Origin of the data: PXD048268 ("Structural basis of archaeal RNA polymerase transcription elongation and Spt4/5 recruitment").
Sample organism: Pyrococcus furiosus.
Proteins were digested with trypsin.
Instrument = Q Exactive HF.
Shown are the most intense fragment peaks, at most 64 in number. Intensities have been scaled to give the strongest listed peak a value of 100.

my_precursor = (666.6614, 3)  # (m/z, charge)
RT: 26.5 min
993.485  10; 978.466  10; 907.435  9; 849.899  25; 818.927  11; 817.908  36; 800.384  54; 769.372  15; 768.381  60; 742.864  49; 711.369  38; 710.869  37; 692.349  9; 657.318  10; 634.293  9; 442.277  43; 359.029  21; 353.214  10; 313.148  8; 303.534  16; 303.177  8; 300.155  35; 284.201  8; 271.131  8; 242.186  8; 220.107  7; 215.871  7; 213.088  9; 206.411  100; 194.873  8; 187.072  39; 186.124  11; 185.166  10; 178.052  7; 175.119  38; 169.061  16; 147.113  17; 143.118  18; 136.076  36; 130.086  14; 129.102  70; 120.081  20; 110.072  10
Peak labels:
  175.119 y1 +R
  303.177 y2 +Q
  692.349 y12(2+)
  742.864 y13(2+) +T
  800.384 y14(2+) +D
  849.899 y15(2+) +V
  187.072 b2 +EG
  300.155 b3 +L
  710.869 y13-CH4SO(2+)
  768.381 y14-CH4SO(2+)
  169.061 b2-H2O
  136.076 imm. Y
  711.369 y13-CH4SO(2+)+i
Candidates:
1. EGLVDTAVRTAQSGYM(ox)QR [90%]
Modifications: oxidation on M16
Error: -0.6 ppm
Explained intensity: 45%
Backbone bonds with an ion: 7 of 17
Observed mass: 1996.962 Da
Order not fixed by the main ion series: E1-G2, A7-M16